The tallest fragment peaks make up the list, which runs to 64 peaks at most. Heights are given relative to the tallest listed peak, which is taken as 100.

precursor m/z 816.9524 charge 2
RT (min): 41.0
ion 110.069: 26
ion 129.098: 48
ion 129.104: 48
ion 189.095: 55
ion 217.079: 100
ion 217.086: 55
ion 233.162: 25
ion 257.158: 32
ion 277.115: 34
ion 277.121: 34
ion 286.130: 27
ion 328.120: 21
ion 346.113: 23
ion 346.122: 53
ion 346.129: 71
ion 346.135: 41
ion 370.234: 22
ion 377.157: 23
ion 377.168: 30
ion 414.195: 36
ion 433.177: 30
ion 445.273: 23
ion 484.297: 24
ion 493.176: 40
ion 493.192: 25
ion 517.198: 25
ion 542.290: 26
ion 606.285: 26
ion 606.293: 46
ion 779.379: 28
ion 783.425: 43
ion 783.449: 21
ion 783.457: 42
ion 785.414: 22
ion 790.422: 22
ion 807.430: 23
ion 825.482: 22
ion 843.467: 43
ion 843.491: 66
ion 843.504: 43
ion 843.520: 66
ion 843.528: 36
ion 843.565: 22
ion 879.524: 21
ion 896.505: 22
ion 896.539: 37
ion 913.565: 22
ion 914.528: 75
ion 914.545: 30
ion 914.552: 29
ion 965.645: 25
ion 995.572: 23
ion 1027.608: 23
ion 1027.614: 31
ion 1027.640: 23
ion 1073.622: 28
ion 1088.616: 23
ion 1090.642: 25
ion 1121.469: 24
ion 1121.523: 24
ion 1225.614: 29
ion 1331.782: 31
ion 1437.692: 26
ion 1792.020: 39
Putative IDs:
1. SEEFLIAGKLQDGLL: very high, 99%
Formula: C74H121N17O24
Bond coverage: 7 of 14
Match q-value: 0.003
From protein: Metalloproteinase inhibitor 1 (TIMP1, P01033)
Location: 103-117
Organism: Homo sapiens
Residues whose order the peaks leave open: S1-E2, G8-L10, Q11-L15
Fragment assignments: y8 = 843.491, y9 = 914.528, y10 = 1027.614, b2 = 217.079, b3 = 346.122, b4 = 493.192, b5 = 606.285, b7 = 790.422, b10 = 1088.616, y8-H2O = 825.482, y9-H2O = 896.505, b3-H2O = 328.120, int. AGK = 257.158, int. LQDG = 414.195, int. FLIA = 445.273

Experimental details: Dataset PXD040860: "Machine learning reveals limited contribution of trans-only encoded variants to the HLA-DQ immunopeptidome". Sample organism: Homo sapiens. The sample: run type: fraction series; strain: IHW09043; material: HLA-homozygous B lymphoblastoid cells; medium: RPMI with 15% fetal bovine serum and sodium pyruvate; extract: HLA-DQ-bound peptides (SPVL3 antibody affinity eluate); fraction: RP-HPLC fraction 25. Enzyme: none (no digestion step). MS used: TripleTOF 5600.